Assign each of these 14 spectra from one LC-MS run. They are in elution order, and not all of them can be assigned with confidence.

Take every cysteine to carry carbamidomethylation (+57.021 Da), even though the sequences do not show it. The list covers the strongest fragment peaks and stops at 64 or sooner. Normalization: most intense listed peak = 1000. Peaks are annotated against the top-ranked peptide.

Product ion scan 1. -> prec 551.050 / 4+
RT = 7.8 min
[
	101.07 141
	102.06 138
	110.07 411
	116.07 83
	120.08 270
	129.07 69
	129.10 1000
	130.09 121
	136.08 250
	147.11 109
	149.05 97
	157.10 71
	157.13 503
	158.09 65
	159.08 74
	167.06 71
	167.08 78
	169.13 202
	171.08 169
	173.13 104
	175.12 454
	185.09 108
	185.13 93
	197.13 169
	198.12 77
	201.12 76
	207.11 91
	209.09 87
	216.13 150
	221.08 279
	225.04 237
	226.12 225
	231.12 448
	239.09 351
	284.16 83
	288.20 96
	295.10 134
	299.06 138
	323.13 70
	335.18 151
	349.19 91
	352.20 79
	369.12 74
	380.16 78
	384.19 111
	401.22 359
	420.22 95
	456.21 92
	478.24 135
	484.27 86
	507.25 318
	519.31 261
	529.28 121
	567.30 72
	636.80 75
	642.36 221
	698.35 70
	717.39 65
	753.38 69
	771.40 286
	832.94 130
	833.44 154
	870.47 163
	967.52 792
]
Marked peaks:
- y1 +R, 175.12
- y3 +PE, 401.22
- y4 +Q, 529.28
- y5 +L, 642.36
- y6 +E, 771.40
- y7 +V, 870.47
- y8 +P, 967.52
- y8^2+, 484.27
- y15^2+, 832.94
- b2 +AL, 185.13
- y1-NH3, 158.09
- y3-NH3, 384.19
- b5-H2O, 519.31
- b7-H2O^2+, 352.20
- a2, 157.13
- internal PSV, 284.16
- internal PSVGD, 456.21
- imm. Q, 101.07
- imm. E, 102.06
- imm. H, 110.07
- y15^2+ iso1, 833.44
Rank 1: ALSKHPSVGDNKPVELQPER 0.90
Chemical formula: C95H157N29O31; Protein match: Histone-lysine N-methyltransferase MECOM (MECOM, Q03112); Stretches of unproven order: A1-L2, S3-H5, P6-K12, P18-E19

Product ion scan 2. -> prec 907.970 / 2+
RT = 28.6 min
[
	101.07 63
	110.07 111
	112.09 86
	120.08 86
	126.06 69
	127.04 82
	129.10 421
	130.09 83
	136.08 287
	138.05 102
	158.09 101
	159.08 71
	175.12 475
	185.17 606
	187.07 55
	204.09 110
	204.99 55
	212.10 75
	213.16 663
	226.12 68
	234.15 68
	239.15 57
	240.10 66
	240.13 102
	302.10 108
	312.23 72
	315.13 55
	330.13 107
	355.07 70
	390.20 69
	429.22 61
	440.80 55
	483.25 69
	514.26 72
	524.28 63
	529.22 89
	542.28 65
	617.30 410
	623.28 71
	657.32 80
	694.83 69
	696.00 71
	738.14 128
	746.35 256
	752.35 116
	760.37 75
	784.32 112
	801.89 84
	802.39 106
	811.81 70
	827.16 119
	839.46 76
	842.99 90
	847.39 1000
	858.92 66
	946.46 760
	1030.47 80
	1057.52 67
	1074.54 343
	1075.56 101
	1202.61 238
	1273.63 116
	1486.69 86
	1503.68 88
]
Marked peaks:
- y1 +R, 175.12
- y5, 617.30
- y6 +E, 746.35
- y7 +T, 847.39
- y8 +V, 946.46
- y9 +K, 1074.54
- y10 +Q, 1202.61
- y11 +A, 1273.63
- y12^2+ +D, 694.83
- y13 +N[Deamidated], 1503.68
- y13^2+, 752.35
- y14^2+ +V, 801.89
- b2 +VL, 213.16
- b3 +V, 312.23
- b5 +N[Deamidated]D, 542.28
- y1-NH3, 158.09
- y9-NH3, 1057.52
- y13-NH3, 1486.69
- b5-H2O, 524.28
- a2, 185.17
- internal DA-CO, 159.08
- internal DA, 187.07
- internal N[Deamidated]DA, 302.10
- internal DAQ, 315.13
- internal VN[Deamidated]D, 330.13
- imm. Q, 101.07
- imm. R-NH3, 112.09
- y14^2+ iso1, 802.39
Rank 1: VLVN[Deamidated]DAQKVTEGQQER 0.99
Chemical formula: C75H127N23O29; Protein match: Transcription intermediary factor 1-beta (TRIM28, Q13263); Stretches of unproven order: V1-L2, G12-E15

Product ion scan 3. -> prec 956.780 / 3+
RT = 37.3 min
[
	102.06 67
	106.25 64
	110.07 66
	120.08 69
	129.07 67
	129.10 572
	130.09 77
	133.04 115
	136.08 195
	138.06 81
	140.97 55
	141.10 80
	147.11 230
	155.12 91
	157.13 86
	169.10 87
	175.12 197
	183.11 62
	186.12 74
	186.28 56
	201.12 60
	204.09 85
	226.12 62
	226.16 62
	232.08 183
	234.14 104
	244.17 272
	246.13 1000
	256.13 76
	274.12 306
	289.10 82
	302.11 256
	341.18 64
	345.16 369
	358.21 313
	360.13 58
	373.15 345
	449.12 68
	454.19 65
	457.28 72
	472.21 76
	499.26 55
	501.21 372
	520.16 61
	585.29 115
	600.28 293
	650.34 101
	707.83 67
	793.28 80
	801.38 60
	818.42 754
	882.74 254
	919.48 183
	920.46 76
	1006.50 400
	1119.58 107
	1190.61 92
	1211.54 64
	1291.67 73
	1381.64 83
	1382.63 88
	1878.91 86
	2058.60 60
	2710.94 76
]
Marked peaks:
- y1 +K, 147.11
- y2 +S, 234.14
- y6, 650.34
- y8 +PA, 818.42
- y9 +T, 919.48
- y10 +S, 1006.50
- y11 +I, 1119.58
- y12 +A, 1190.61
- y13 +T, 1291.67
- b2 +CI, 274.12
- b3 +A, 345.16
- b6 +CQC, 793.28
- y1-H2O, 129.10
- y1-NH3, 130.09
- a1, 133.04
- a2, 246.13
- internal PA-CO, 141.10
- internal PA, 169.10
- internal IS-H2O, 183.11
- internal IS, 201.12
- internal AC, 232.08
- internal PAS, 256.13
- internal CQ, 289.10
- internal ACQ, 360.13
- internal ACQC, 520.16
- internal PASSEI, 585.29
- imm. E, 102.06
Rank 1: CIACQCPSKQN[Deamidated]QTTAISTPASSEISK 0.30 or CIACQCPSKQNQTTAISTPASSEISK via the M+1 peak 0.20 or CIACQCPSKQNQ[Deamidated]TTAISTPASSEISK 0.20 or CIACQCPSKQ[Deamidated]NQTTAISTPASSEISK 0.15
Protein match: E3 SUMO-protein ligase RanBP2 (RANBP2, P49792)

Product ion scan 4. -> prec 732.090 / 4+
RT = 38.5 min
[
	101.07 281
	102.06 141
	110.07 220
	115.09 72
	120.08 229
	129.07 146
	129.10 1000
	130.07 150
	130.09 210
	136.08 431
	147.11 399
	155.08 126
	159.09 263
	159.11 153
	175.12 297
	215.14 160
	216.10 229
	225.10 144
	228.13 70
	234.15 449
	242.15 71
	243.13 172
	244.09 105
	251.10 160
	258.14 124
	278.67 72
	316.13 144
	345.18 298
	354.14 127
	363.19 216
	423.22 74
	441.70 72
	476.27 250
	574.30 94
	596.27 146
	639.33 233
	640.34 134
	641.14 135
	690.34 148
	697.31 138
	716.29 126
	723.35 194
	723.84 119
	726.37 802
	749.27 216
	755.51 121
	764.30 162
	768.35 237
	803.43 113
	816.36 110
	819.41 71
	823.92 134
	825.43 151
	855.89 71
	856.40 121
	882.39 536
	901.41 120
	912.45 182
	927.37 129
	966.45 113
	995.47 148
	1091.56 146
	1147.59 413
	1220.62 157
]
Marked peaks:
- y1 +K, 147.11
- y2 +S, 234.15
- y3 +E, 363.19
- y4 +L, 476.27
- y5 +Y, 639.33
- y6 +S, 726.37
- y7 +V, 825.43
- y16^2+, 901.41
- b2 +IE, 243.13
- b5 +SHE, 596.27
- b6 +T, 697.31
- b7 +A, 768.35
- b8 +N, 882.39
- b8^2+, 441.70
- b9 +L, 995.47
- b15^2+, 855.89
- y1-H2O, 129.10
- y1-NH3, 130.09
- y3-H2O, 345.18
- a2, 215.14
- internal SH, 225.10
- internal NL, 228.13
- internal LQ, 242.15
- internal QD, 244.09
- internal SY, 251.10
- internal ESH, 354.14
- imm. Q, 101.07
- imm. E, 102.06
- imm. H, 110.07
- imm. Y, 136.08
- b15^2+ iso1, 856.40
Rank 1: IESHETANLQDDRNSQSSSVSYLESK via the M+1 peak 0.50 or IESHETANLQDDRNSQ[Deamidated]SSSVSYLESK 0.20 or IESHETANLQ[Deamidated]DDRNSQSSSVSYLESK 0.15 or none of these 0.15
Protein match: PHD finger protein 3 (PHF3, Q92576)

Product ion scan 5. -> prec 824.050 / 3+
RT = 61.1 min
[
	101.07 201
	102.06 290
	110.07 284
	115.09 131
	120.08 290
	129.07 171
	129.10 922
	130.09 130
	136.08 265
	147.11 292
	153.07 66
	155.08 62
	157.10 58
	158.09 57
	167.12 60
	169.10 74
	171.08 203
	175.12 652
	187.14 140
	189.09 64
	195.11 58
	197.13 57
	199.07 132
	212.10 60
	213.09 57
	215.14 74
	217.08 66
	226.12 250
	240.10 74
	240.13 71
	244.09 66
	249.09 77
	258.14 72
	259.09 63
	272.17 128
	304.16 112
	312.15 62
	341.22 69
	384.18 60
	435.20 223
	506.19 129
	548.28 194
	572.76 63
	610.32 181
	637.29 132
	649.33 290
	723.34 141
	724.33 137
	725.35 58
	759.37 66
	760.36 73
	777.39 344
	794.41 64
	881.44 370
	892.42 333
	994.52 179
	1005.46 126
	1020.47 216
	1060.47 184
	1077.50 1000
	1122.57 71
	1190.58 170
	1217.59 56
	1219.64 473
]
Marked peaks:
- y1 +R, 175.12
- y2 +E, 304.16
- y3 +M, 435.20
- y4 +L, 548.28
- y5 +T, 649.33
- y6 +Q, 777.39
- y7 +D, 892.42
- y8 +Q, 1020.47
- y9 +G, 1077.50
- y10 +I, 1190.58
- b2 +M[Oxidation]T, 249.09
- b4 +QE, 506.19
- b8, 1005.46
- y1-NH3, 158.09
- y6-H2O, 759.37
- y6-NH3, 760.36
- y9-NH3, 1060.47
- imm. Q, 101.07
- imm. E, 102.06
Rank 1: M[Oxidation]TQEKLEESSTIGQDQTLMER 0.99
Chemical formula: C99H168N28O41S2; Protein match: SRSF protein kinase 1 (SRPK1, Q96SB4); Stretches of unproven order: M1-T2, Q3-E4, K5-E8, S9-T11

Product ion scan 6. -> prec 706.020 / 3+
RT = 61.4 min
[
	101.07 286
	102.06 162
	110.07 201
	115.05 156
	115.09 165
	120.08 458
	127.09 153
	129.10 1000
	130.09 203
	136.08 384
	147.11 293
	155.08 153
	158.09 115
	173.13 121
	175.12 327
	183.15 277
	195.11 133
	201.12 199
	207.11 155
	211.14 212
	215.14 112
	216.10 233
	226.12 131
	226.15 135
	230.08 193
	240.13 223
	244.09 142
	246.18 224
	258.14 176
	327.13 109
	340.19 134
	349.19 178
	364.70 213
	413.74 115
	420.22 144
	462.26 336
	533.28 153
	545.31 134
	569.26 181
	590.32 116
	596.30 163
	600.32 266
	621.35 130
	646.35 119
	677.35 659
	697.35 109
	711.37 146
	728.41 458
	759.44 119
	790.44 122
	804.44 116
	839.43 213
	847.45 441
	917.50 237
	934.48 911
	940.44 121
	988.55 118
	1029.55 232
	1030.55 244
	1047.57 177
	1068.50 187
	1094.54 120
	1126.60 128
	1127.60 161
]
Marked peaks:
- y1 +K, 147.11
- y2 +V, 246.18
- y4 +SE, 462.26
- y5 +Q, 590.32
- y6 +S, 677.35
- y7 +L, 790.44
- y8 +G, 847.45
- y9 +S, 934.48
- y10 +I, 1047.57
- b2 +GG, 115.05
- b3 +D, 230.08
- b4 +P, 327.13
- b6 +LE, 569.26
- b7 +K, 697.35
- b7^2+, 349.19
- b9 +QD, 940.44
- b10 +Q, 1068.50
- y1-H2O, 129.10
- y1-NH3, 130.09
- y10-H2O, 1029.55
- y10-NH3, 1030.55
- internal ISG-H2O, 240.13
- internal ISG, 258.14
- internal PLE, 340.19
- internal PLEKQD, 711.37
- imm. Q, 101.07
- imm. E, 102.06
Rank 1: GGDPLEKQDQISGLSQSEVK via the M+1 peak 0.70 or GGDPLEKQDQ[Deamidated]ISGLSQSEVK 0.15
Protein match: Protein SCAF11 (SCAF11, Q99590)

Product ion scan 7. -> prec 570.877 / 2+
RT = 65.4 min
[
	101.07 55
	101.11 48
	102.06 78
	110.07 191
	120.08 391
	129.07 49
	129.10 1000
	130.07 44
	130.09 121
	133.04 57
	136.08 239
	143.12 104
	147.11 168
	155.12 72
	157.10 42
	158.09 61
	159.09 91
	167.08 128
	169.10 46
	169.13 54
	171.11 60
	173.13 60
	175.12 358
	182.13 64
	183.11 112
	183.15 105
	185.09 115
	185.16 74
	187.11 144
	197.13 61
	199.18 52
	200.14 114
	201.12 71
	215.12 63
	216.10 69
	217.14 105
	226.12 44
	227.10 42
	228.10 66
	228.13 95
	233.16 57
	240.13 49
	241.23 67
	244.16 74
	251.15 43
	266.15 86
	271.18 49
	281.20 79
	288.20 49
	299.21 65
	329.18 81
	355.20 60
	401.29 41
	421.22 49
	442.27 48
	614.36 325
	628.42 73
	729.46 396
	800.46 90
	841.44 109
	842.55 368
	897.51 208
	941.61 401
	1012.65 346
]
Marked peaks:
- y1 +R, 175.12
- y2 +L, 288.20
- y3 +L, 401.29
- y5 +NI, 628.42
- y6 +T, 729.46
- y7 +I, 842.55
- y8 +V, 941.61
- y9 +A, 1012.65
- b2 +KA, 200.14
- b3 +V, 299.21
- y1-NH3, 158.09
- y2-NH3, 271.18
- b2-H2O, 182.13
- b2-NH3, 183.11
- b3-H2O, 281.20
- a1, 101.11
- internal ITN, 329.18
- internal ITNI, 442.27
Rank 1: KAVITNILLR 0.99
Chemical formula: C52H97N15O13; Protein match: Actin filament-associated protein 1 (AFAP1, Q8N556); Stretches of unproven order: N6-I7

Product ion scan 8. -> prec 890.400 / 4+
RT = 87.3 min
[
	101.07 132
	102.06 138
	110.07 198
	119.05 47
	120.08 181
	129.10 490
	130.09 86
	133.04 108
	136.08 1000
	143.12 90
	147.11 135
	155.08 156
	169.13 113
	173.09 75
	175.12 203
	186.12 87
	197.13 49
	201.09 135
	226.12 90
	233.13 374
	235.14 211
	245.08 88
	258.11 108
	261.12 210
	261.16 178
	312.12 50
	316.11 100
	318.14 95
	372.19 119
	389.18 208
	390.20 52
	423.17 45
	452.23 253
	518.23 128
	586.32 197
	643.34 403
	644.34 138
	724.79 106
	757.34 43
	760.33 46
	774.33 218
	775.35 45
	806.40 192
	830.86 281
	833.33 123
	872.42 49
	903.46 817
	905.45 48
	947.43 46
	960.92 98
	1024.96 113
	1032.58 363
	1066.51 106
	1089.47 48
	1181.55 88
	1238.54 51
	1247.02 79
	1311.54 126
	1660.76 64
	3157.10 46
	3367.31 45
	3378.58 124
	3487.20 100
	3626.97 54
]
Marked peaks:
- y1 +K, 147.11
- y2 +N, 261.16
- y3 +E, 390.20
- y5 +PV, 586.32
- y6 +G, 643.34
- y7 +Y, 806.40
- y8 +P, 903.46
- y8^2+, 452.23
- y9 +Y, 1066.51
- y10 +D, 1181.55
- b3 +VYC, 423.17
- b10, 1311.54
- b11^2+ +H, 724.79
- b12^2+ +V, 774.33
- b13 +L, 1660.76
- b13^2+, 830.86
- b15^2+ +PY, 960.92
- b16^2+ +Q, 1024.96
- b17^2+ +E, 1089.47
- b20^2+ +AED, 1247.02
- y1-H2O, 129.10
- y1-NH3, 130.09
- y3-H2O, 372.19
- b20-NH3^2+, 1238.54
- a2, 235.14
- internal GP, 155.08
- internal PV-CO, 169.13
- internal EA-CO, 173.09
- internal PV, 197.13
- internal EA, 201.09
- internal PY-CO, 233.13
- internal ED, 245.08
- internal QE, 258.11
- internal PY, 261.12
- internal AED, 316.11
- internal PYG, 318.14
- internal PYQ, 389.18
- internal PYQE, 518.23
- imm. Q, 101.07
- imm. E, 102.06
- imm. H, 110.07
- imm. C(cam), 133.04
- imm. Y, 136.08
Rank 1: VYCESDKEYHHVLPYQEAEDYPYGPVENK 0.99
Chemical formula: C160H224N38O53S; Protein match: Nucleosome-remodeling factor subunit BPTF (BPTF, Q12830); Stretches of unproven order: V1-C3, E4-H10, P14-Y15, A18-E19, P25-V26

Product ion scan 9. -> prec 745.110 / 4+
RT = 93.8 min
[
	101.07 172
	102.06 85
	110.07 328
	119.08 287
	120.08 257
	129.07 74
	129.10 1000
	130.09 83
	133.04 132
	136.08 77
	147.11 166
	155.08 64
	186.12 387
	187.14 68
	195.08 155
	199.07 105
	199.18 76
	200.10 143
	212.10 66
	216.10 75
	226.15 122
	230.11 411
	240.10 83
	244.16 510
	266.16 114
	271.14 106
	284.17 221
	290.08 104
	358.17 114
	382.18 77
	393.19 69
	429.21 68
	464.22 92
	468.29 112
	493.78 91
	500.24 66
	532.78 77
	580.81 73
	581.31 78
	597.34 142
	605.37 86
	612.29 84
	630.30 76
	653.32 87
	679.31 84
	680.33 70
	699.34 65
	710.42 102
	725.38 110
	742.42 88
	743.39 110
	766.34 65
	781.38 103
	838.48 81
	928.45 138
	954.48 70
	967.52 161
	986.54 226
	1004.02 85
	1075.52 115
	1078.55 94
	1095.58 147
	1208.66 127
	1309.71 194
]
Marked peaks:
- y1 +K, 147.11
- y2 +P, 244.16
- y5 +FTL, 605.37
- y6 +H, 742.42
- y8 +PF, 986.54
- y8^2+, 493.78
- b11^2+, 532.78
- y1-H2O, 129.10
- y1-NH3, 130.09
- y2-H2O, 226.15
- internal PSAH, 393.19
- internal PSAHA, 464.22
- internal PFHFT, 630.30
- imm. Q, 101.07
- imm. E, 102.06
- imm. H, 110.07
- imm. F, 120.08
- imm. C(cam), 133.04
Rank 1: LGKPSAHASQSFCESSSETPFHFTLPK 0.60 or none of these 0.40

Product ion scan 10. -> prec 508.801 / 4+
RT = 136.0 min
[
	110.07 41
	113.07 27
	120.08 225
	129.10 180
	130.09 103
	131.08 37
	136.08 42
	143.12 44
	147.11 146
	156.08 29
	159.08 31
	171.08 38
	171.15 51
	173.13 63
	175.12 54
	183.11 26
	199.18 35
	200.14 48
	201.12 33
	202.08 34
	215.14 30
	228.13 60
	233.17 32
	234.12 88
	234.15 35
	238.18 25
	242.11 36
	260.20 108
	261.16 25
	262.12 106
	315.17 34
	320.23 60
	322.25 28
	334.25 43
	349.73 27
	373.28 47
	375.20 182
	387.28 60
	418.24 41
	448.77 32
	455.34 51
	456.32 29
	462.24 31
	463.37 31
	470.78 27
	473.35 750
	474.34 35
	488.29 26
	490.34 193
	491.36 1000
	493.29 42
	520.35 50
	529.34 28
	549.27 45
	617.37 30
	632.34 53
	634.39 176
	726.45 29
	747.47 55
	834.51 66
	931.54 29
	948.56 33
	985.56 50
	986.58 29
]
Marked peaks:
- y1 +K, 147.11
- y2 +I, 260.20
- y3 +I, 373.28
- y4 +F, 520.35
- y5 +N, 634.39
- y6 +L, 747.47
- y7 +S, 834.51
- y8 +N, 948.56
- b2^2+ +KK, 129.10
- b6, 726.45
- b9 +TSA, 985.56
- b9^2+, 493.29
- y1-NH3, 130.09
- y5-NH3, 617.37
- b8-H2O^2+, 448.77
- internal NSL, 315.17
- internal LNF, 375.20
- internal LNFI, 488.29
- imm. F, 120.08
Rank 1: KKIENLTSAVNSLNFIIK 0.99
Chemical formula: C92H158N24O27; Protein match: Multimerin-1 (MMRN1, Q13201); Stretches of unproven order: I3-L6, T7-A9

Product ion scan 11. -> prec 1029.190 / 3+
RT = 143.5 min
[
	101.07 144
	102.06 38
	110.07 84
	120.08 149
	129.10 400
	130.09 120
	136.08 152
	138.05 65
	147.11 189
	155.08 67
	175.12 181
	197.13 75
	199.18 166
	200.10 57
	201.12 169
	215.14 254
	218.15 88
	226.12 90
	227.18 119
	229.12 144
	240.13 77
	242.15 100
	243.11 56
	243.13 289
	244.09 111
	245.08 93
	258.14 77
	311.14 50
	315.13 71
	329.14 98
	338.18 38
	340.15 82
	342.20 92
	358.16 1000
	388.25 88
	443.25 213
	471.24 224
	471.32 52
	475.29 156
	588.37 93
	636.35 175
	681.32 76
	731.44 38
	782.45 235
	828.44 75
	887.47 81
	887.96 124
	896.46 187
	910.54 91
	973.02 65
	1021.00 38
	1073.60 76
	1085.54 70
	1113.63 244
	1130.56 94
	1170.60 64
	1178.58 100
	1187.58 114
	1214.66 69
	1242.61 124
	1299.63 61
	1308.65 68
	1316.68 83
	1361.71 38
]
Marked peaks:
- y1 +K, 147.11
- y2 +A, 218.15
- y4 +GL, 388.25
- y5 +S, 475.29
- y6 +L, 588.37
- y8 +GH, 782.45
- y9 +K, 910.54
- b2 +LE, 243.13
- b3 +D, 358.16
- b4 +L, 471.24
- y1-H2O, 129.10
- y1-NH3, 130.09
- y2-NH3, 201.12
- y19-NH3^2+, 1085.54
- y21-NH3^2+, 1178.58
- y22-NH3^2+, 1242.61
- b3-H2O, 340.15
- a2, 215.14
- a4, 443.25
- internal LL-CO, 199.18
- internal AQ, 200.10
- internal LL, 227.18
- internal DL, 229.12
- internal EK-H2O, 240.13
- internal LQ, 242.15
- internal QD, 244.09
- internal ED, 245.08
- internal EK, 258.14
- internal QDA, 315.13
- internal HLS, 338.18
- internal DLL, 342.20
- imm. Q, 101.07
- imm. E, 102.06
- imm. H, 110.07
- imm. Y, 136.08
Rank 1: LEDLLQDAQDEKEQLNEYKGHLSGLAK via the M+1 peak 0.80 or LEDLLQDAQDEKEQ[Deamidated]LNEYKGHLSGLAK 0.05 or none of these 0.15
Protein match: Plectin (PLEC, Q15149)

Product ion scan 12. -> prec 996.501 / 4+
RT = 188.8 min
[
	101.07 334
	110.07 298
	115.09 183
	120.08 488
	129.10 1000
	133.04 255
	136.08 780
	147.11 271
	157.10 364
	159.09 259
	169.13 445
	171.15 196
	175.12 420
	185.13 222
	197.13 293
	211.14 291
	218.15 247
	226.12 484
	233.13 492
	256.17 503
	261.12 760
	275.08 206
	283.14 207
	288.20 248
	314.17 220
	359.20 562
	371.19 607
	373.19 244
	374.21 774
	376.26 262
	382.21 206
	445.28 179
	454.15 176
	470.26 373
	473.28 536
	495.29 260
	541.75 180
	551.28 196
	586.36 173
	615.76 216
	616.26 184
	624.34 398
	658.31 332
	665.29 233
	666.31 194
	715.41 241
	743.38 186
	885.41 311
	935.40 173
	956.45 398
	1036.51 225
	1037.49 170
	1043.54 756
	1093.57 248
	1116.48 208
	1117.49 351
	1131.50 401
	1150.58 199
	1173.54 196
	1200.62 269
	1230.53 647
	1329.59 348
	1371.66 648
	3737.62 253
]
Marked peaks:
- y1 +K, 147.11
- y2 +A, 218.15
- y5 +FAD, 551.28
- y6 +D, 666.31
- y9 +NKQ, 1036.51
- y12 +PTH, 1371.66
- y18^2+, 1043.54
- y20^2+ +DV, 1150.58
- b2 +VG, 157.10
- b4 +PQ, 382.21
- b5 +L, 495.29
- b6 +E, 624.34
- b9 +GGM[Oxidation], 885.41
- b10 +A, 956.45
- b11 +C, 1116.48
- b13 +GG, 1230.53
- b14 +V, 1329.59
- a2, 129.10
- internal GVV, 256.17
- internal CGG, 275.08
- internal GPQ, 283.14
- internal VVD, 314.17
- internal QLE, 371.19
- internal PYL, 374.21
- internal VPYL, 473.28
- internal PYLVL, 586.36
- imm. Q, 101.07
- imm. H, 110.07
- imm. F, 120.08
- imm. C(cam), 133.04
- imm. Y, 136.08
Rank 1: VGPQLEGGM[Oxidation]ACGGVVGVVDVPYLVLEPTHNKQDFADAK 0.90
Chemical formula: C175H276N46O56S2; Protein match: ATPase MORC2 (MORC2, Q9Y6X9); Stretches of unproven order: V1-G2, P3-Q4, G7-M9, V15-V18, D19-V20, P21-E26, P27-H29, N30-Q32, F34-D36

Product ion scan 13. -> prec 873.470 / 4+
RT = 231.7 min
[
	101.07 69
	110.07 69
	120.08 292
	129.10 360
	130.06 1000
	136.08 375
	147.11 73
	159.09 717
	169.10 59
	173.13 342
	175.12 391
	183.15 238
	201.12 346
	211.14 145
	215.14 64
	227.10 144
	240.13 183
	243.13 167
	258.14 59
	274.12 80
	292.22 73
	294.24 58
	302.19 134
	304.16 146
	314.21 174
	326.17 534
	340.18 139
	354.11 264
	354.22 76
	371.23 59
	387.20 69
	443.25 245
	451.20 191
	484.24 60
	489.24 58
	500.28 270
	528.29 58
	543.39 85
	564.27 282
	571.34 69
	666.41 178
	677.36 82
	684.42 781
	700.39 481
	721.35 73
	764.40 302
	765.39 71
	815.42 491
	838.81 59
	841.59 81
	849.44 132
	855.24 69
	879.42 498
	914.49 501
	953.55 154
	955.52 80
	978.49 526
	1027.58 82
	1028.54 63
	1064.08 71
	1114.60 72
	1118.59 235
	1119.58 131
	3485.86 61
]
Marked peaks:
- y1 +R, 175.12
- y2 +E, 304.16
- y3 +M[Oxidation], 451.20
- y4 +L, 564.27
- y5 +I, 677.36
- y6 +S, 764.40
- y7 +D, 879.42
- y8 +V, 978.49
- b2 +SL, 201.12
- b3 +I, 314.21
- b4 +E, 443.25
- b5 +K, 571.34
- b6 +I, 684.42
- b9 +PTA, 953.55
- b19^2+, 1064.08
- y3-CH4SO, 387.20
- y4-CH4SO, 500.28
- y6-CH4SO, 700.39
- y7-CH4SO, 815.42
- y8-CH4SO, 914.49
- y10-CH4SO, 1114.60
- b6-H2O, 666.41
- a2, 173.13
- internal IP-CO, 183.15
- internal IP, 211.14
- internal IE-CO, 215.14
- internal PE, 227.10
- internal EK-H2O, 240.13
- internal IE, 243.13
- internal EK, 258.14
- internal WS, 274.12
- internal PLD, 326.17
- internal PEL, 340.18
- internal IEK, 371.23
- internal YPLD, 489.24
- internal PELFAY, 721.35
- imm. F, 120.08
- imm. Y, 136.08
- imm. W, 159.09
Rank 1: SLIEKIPTAKPELFAYPLDWSIVDSILM[Oxidation]ER 0.99
Chemical formula: C162H256N36O47S; Protein match: RNA-binding protein 25 (RBM25, P49756); Stretches of unproven order: S1-L2, P7-A9, K10-D19, W20-I22

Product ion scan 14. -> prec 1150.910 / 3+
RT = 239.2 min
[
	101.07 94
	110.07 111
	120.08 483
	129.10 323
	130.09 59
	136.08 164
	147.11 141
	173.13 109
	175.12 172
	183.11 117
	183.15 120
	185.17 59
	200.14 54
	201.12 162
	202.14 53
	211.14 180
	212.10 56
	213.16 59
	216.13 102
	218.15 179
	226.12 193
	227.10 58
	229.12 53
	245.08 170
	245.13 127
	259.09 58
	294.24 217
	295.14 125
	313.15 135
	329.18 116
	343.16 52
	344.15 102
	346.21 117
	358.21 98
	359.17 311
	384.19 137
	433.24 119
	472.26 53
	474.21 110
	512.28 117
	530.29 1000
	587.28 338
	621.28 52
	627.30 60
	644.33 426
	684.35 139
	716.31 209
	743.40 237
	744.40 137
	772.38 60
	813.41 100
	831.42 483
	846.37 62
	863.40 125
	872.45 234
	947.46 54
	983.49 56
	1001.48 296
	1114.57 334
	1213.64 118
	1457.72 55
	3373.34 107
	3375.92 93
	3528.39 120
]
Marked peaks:
- y1 +K, 147.11
- y2 +A, 218.15
- y3 +Q, 346.21
- y4 +S, 433.24
- y5 +P, 530.29
- y6 +N, 644.33
- y7 +V, 743.40
- y8 +E, 872.45
- y9 +E, 1001.48
- y10 +I, 1114.57
- y11 +V, 1213.64
- y13 +DE, 1457.72
- b2 +SK, 216.13
- b4 +EE, 474.21
- b6 +PL, 684.35
- b7 +F, 831.42
- b16^2+, 947.46
- y1-H2O, 129.10
- y1-NH3, 130.09
- y2-H2O, 200.14
- y2-NH3, 201.12
- y3-NH3, 329.18
- y5-H2O, 512.28
- y6-NH3, 627.30
- y9-H2O, 983.49
- b7-H2O, 813.41
- internal PL-CO, 183.15
- internal VI-CO, 185.17
- internal PL, 211.14
- internal NP, 212.10
- internal VI, 213.16
- internal EP, 227.10
- internal LD, 229.12
- internal DE, 245.08
- internal FP, 245.13
- internal EE, 259.09
- internal PSQ-H2O, 295.14
- internal PSQ, 313.15
- internal NLD, 343.16
- internal VDE, 344.15
- internal PLF, 358.21
- internal PFN, 359.17
- internal PSQA, 384.19
- internal PFNL, 472.26
- internal PFNLD, 587.28
- imm. Q, 101.07
- imm. F, 120.08
Rank 1: SKEEPLFPFNLDEFVTVDEVIEEVNPSQAK via the M+1 peak 0.90
Chemical formula: C156H237N35O53; Protein match: Zinc finger protein 638 (ZNF638, Q14966); Stretches of unproven order: S1-K2, P5-L6, P8-T16, D18-E19

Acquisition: The analysed material came from Homo sapiens. Recorded for this sample: strain: primary human umbilical vein endothelial cells (HUVEC); material: cells; extract: nuclear protein fraction; treatment: untreated control; method: Q Exactive, data-dependent label-free. Protein digestion was performed with trypsin. Fragmentation type: HCD.